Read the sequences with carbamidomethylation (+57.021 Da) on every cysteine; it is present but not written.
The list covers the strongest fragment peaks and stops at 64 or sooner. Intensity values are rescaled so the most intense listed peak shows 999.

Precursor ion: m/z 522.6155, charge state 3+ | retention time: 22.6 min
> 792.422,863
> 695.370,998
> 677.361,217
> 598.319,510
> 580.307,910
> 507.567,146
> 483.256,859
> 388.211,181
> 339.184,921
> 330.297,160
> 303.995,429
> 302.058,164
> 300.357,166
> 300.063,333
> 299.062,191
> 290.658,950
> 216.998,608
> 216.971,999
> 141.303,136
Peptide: KPGEAPPPPPPPEQK (high)
Modified residues: none | Calculated monoisotopic mass: 1564.8249 Da | Precursor error: -0.2 ppm | Cleavages seen: 6 of 14 | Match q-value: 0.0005 | Organism: Danio rerio | Residues whose order the peaks leave open: K1-A5, P11-K15
What each peak is: 695.370 [y6] | 290.658 [b6 2+] | 339.184 [b7 2+] | 580.307 [b6] | 792.422 [y7] | 483.256 [b5] | 598.319 [y5] | 677.361 [b7]

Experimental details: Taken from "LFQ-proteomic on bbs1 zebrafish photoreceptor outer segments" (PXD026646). Species sampled: Danio rerio. Sample conditions: material: photoreceptor outer segments (retina); genotype: wild type sibling; time: adult, 5 months; extract: sucrose gradient enriched outer segments. Cleavage enzyme: trypsin. Note that the data were acquired on Q Exactive HF with HCD fragmentation.